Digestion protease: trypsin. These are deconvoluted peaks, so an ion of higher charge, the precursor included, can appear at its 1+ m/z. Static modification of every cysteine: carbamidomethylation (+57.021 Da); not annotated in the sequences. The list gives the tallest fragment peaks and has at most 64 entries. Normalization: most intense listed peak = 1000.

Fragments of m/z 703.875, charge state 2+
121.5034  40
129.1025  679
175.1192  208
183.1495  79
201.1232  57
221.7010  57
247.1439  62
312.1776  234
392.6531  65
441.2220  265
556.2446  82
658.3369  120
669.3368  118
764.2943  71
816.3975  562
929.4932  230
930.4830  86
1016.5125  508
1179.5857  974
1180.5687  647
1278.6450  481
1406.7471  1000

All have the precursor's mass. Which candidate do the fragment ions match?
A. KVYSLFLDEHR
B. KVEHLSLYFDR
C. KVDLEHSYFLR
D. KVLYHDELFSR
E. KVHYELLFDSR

A

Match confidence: very strong
Peak annotations:
175.1192	y1
312.1776	y2
441.2220	y3
556.2446	y4
669.3368	y5
816.3975	y6
929.4932	y7
1016.5125	y8
1179.5857	y9
1278.6450	y10
1406.7471	precursor
201.1232	int SL